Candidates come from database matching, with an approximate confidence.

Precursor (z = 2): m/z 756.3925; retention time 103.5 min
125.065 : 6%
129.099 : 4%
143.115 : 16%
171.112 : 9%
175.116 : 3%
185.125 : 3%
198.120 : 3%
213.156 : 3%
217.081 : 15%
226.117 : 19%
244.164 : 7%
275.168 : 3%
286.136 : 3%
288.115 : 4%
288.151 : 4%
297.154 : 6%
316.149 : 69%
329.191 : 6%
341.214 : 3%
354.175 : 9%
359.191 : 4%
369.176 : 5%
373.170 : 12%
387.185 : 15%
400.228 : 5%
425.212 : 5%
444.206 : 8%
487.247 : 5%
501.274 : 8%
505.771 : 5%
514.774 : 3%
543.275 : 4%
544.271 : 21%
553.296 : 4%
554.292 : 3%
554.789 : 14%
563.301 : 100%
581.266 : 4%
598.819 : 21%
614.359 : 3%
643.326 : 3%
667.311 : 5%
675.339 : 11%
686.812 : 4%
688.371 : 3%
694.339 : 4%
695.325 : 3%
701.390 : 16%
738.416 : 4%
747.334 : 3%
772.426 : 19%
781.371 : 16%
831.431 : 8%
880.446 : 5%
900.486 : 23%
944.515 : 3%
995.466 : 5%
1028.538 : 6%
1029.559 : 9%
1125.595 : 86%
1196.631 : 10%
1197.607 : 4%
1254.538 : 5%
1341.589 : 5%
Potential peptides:
1. TDVAPQQASLTAGPR | 99%
Modifications: none | Elemental formula: C63H106N20O23 | Theoretical neutral mass: 1510.7740 Da | Mass error: -2.3 ppm | Bonds covered: 12 of 14 | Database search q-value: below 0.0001 | Precursor neutral mass: 1510.770 Da | Order not fixed by the main ion series: T1-D2, G13-P14
Peaks accounted for: 563.301 -> y11 2+ | 1125.595 -> y11 | 316.149 -> b3 | 900.486 -> y9 | 598.819 -> y12 2+ | 226.117 -> int. PQ | 772.426 -> y8 | 701.390 -> y7 | 387.185 -> b4 | 217.081 -> b2 | 554.789 -> y11-NH3 2+ | 1196.631 -> y12 | 354.175 -> int. PQQ | 171.112 -> int. VA | 501.274 -> y5 | 329.191 -> y3 | 297.154 -> int. APQ | 1028.538 -> y10 | 425.212 -> int. APQQ | 505.771 -> y10-H2O 2+ | 369.176 -> b4-H2O | 400.228 -> y4 | 288.151 -> a3 | 359.191 -> a4 | 514.774 -> y10 2+ | 175.116 -> y1 | 614.359 -> y6 | 286.136 -> int. DVA | 554.292 -> y11-H2O 2+

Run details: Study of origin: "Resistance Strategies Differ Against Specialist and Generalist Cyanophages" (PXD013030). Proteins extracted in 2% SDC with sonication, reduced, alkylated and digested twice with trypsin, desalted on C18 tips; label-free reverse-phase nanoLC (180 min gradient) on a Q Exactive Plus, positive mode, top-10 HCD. Sample conditions: organism: Synechococcus; treatment: cyanophage infection. Cleavage enzyme: trypsin. Fragmentation mode: HCD.